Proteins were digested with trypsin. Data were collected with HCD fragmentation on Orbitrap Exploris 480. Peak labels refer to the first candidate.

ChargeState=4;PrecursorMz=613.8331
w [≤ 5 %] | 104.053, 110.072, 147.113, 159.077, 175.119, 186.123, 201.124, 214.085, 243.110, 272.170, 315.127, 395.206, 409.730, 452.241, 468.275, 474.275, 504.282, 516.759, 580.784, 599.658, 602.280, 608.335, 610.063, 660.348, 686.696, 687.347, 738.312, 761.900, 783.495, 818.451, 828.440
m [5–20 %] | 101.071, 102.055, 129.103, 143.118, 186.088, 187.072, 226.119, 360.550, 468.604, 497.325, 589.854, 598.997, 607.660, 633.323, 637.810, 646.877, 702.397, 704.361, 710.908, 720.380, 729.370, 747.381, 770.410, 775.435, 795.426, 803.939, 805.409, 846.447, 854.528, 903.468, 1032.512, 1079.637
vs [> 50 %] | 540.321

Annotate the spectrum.
540.321	y10²⁺
646.877	y12²⁺
747.381	b8
102.055	immonium E
846.447	b9
803.939	y15²⁺
710.908	y13²⁺
702.397	y13-NH3²⁺
903.468	b10
1079.637	y10
589.854	y11²⁺
1032.512	b11
360.550	y10³⁺
729.370	b8-H2O
795.426	y15-NH3²⁺
187.072	int GE
101.071	immonium Q
637.810	b13²⁺
854.528	y8
775.435	y14²⁺
143.118	a2
497.325	y4
226.119	int PQ
828.440	b9-H2O
175.119	y1
580.784	b12²⁺
660.348	b7
687.347	b14²⁺
516.759	b11²⁺
395.206	b4
110.072	immonium H
243.110	int QN
783.495	y7
159.077	int AS
272.170	y2
474.275	y13³⁺
452.241	b10²⁺
818.451	a9

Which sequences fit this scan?
AVSHPPASVGEQNVPQAGTKPKPR, 0.99

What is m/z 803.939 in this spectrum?
The signal at m/z 803.939 corresponds to y15²⁺, namely the last 15 residues (GEQNVPQAGTKPKPR), charge 2+.

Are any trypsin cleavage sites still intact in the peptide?
No missed cleavages.

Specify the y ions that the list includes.
y1, y2, y4, y7, y8, y10, y11, y12, y13, y14 and y15.